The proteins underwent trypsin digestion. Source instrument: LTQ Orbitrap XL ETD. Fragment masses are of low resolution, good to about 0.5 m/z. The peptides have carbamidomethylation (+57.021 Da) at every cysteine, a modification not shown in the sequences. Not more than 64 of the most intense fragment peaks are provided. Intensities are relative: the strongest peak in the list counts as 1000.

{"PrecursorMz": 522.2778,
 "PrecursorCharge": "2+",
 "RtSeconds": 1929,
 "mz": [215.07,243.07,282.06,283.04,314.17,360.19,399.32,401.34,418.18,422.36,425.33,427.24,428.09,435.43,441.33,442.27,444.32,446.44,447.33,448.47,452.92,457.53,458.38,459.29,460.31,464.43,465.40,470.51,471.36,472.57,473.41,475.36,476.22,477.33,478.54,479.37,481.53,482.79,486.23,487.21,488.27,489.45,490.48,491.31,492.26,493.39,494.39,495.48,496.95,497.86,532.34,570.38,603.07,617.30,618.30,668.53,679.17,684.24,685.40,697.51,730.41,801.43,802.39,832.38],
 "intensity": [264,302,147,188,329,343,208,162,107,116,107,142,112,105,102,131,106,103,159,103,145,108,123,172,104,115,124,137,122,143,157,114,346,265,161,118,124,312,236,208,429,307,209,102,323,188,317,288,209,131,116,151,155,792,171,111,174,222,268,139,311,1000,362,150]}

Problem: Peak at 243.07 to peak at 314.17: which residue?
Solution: Peak-to-peak difference 71.10; matches alanine (A), residue mass 71.04.

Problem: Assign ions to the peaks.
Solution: y8 = 801.43, y6 = 617.30, y5 = 488.27, y8 iso1 = 802.39, y4 = 360.19, b3 = 314.17, y7 = 730.41, b2 = 243.07, a2 = 215.07, y6 iso1 = 618.30, y8++ = 401.34, b4 = 427.24

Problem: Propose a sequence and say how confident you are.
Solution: {"LEALEQGGAR": 0.99}